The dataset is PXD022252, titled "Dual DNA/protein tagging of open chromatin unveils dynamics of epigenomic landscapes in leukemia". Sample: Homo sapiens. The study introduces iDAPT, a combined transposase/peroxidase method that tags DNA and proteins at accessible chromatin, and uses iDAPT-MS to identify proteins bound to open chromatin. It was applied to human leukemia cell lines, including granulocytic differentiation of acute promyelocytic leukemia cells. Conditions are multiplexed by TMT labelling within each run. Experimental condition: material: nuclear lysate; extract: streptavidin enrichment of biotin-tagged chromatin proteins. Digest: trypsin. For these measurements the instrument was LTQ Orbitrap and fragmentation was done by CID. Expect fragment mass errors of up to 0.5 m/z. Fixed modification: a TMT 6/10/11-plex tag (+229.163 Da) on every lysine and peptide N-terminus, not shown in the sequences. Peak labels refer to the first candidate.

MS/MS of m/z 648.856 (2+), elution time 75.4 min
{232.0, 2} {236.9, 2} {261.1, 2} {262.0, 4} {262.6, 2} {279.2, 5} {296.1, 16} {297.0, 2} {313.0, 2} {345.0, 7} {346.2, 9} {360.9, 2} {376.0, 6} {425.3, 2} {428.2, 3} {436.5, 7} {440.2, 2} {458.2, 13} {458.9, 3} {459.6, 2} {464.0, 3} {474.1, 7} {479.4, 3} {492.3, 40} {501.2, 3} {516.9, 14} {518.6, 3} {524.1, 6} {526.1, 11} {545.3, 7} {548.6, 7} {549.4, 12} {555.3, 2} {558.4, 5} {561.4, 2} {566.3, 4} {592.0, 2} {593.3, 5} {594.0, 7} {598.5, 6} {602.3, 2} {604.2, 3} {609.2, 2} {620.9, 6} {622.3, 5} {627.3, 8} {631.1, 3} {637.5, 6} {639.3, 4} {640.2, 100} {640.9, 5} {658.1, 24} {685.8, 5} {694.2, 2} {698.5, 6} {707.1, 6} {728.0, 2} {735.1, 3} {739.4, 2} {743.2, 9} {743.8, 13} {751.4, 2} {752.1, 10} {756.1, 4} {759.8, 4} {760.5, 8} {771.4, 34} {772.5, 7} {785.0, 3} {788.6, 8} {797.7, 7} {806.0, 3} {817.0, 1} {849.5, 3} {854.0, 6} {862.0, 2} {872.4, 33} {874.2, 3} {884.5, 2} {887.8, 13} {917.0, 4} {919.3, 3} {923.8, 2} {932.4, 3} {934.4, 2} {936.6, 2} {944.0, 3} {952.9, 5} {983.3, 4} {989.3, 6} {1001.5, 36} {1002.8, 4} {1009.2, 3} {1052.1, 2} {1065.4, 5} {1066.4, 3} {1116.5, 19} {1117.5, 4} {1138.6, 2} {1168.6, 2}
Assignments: y2 (296.1), y4 (526.1), b3 (545.3), y5 (639.3), b5 (771.4), b5 M+1 (772.5), b6 (872.4), b7 (1001.5)
Top hit: MIAILTENY
Estimated probability: 99%
Modifications: only the fixed ones | Formula: C56[13C]4H98N11[15N]O17S | Share of listed intensity explained: 20% | Bonds covered: 5 of 8 | Protein: Threonine--tRNA ligase 1, cytoplasmic (TARS1, P26639) | Protein positions: 600-608